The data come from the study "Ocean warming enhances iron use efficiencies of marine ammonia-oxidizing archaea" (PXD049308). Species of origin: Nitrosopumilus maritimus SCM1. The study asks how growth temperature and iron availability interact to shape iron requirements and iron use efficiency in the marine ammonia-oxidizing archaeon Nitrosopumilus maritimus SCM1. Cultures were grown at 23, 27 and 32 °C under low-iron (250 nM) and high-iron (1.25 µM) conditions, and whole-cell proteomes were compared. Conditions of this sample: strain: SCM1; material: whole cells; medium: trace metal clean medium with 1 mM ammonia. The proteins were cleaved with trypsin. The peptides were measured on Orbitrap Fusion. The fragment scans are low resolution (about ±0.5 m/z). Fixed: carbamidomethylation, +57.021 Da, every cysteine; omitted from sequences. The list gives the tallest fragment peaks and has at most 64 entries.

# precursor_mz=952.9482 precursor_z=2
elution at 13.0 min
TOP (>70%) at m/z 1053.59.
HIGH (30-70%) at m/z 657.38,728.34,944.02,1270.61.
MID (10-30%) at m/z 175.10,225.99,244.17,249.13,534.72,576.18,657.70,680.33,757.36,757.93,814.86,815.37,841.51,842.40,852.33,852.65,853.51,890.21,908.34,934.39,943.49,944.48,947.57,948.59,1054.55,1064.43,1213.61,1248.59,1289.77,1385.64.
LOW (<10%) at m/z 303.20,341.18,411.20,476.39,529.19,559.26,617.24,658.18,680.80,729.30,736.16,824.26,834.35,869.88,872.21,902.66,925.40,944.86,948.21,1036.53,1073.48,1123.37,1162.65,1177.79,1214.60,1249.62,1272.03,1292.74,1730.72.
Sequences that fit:
1) YLDKDGCPDIAPEQQR (0.99)
Modifications: only the fixed ones; Chemical formula: C80H125N23O29S; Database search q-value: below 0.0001; Precursor neutral mass: 1903.882 Da; Order not fixed by the main ion series: Y1-L2, P8-D9, P12-Q14
Fragment annotation: y(1) = 175.10; a(2) = 249.13; y(2) = 303.20; b(5)-H2O = 617.24; y(5) = 657.38; y(6) = 728.34; y(6) iso1 = 729.30; y(13) 2+ = 757.36; y(14) 2+ = 814.86; a(7) = 824.26; b(7)-H2O = 834.35; y(7) = 841.51; y(7) iso1 = 842.40; b(7) = 852.33; p-H2O 2+ = 944.02; y(9) = 1053.59; y(9) iso1 = 1054.55; b(9) = 1064.43; y(10) = 1213.61; y(10) iso1 = 1214.60; b(11) = 1248.59; b(11) iso1 = 1249.62; y(11) = 1270.61; y(12) = 1385.64; b(15) = 1730.72